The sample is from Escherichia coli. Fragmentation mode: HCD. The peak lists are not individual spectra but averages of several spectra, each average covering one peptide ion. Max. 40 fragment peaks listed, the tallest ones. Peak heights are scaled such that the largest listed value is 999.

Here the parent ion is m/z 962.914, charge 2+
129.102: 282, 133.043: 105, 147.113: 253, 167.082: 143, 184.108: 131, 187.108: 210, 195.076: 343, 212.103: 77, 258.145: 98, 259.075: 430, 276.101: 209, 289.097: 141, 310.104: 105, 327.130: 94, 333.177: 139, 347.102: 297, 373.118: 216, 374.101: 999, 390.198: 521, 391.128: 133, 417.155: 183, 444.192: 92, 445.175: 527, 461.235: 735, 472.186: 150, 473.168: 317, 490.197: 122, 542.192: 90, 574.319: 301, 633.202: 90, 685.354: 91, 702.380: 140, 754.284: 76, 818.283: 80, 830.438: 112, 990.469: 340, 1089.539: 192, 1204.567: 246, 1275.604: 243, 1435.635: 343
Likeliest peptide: QM(ox)DVC(cam)ADVC(cam)QQIAGGEK
Assignment confidence: secure, 99%
Formula: C75H125N23O30S3
Calculated monoisotopic mass: 1923.8125 Da
Share of listed intensity explained: 82%
Protein match: Phospho-2-dehydro-3-deoxyheptonate aldolase, Phe-sensitive (aroG, P0AB91)
Position in protein: 278-294
Peak identities: {"y1": 147.11, "y3": 333.18, "y4": 390.20, "y5": 461.24, "y6": 574.32, "y7": 702.38, "y8": 830.44, "y9": 990.47, "y10": 1089.54, "y11": 1204.57, "y12": 1275.60, "y13": 1435.64, "b2": 276.10, "b3": 391.13, "b4": 490.20, "y1-H2O": 129.10, "y2-H2O": 258.15, "y7-NH3": 685.35, "b2-CH4SO": 212.10, "b2-NH3": 259.08, "b3-CH4SO": 327.13, "b3-H2O": 373.12, "b3-NH3": 374.10, "b4-H2O": 472.19, "b4-NH3": 473.17, "b5-NH3": 633.20, "b7-H2O": 818.28, "int(C(cam)Q)": 289.10, "int(C(cam)AD)": 347.10, "int(C(cam)QQ)": 417.16, "immonium C(cam)": 133.04}